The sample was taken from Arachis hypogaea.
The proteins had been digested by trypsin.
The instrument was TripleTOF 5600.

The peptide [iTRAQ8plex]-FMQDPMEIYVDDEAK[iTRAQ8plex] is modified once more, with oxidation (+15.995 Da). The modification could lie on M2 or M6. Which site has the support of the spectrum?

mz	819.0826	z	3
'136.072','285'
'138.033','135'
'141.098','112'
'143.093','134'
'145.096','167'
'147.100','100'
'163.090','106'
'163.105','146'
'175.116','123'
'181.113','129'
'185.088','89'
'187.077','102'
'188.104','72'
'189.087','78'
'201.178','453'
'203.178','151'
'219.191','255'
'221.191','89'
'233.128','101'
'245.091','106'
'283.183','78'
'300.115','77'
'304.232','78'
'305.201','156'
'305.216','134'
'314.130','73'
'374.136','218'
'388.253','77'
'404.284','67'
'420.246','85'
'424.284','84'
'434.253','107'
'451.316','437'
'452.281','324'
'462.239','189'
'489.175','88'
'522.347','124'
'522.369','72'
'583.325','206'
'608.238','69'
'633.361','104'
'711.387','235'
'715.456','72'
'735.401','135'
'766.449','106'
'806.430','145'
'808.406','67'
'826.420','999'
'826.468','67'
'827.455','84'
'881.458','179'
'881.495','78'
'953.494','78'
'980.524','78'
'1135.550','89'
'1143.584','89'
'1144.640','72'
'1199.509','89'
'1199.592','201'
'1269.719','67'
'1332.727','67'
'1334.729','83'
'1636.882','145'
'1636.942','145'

The assignment to M6 agrees with b2 at 583.325, b3 at 711.387 and b4 at 826.420, while the assignment to M2 does not. The modification is assigned to M6: [iTRAQ8plex]-FMQDPM[Oxidation]EIYVDDEAK[iTRAQ8plex].

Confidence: confident
Peak labels: {"305.216": "intact tag", "424.284": "a1", "451.316": "y1", "452.281": "b1", "522.347": "y2", "583.325": "b2", "711.387": "b3", "808.406": "b4-H2O", "826.420": "b4", "881.458": "y5", "980.524": "y6", "1135.550": "b7-CH4SO", "1143.584": "y7"}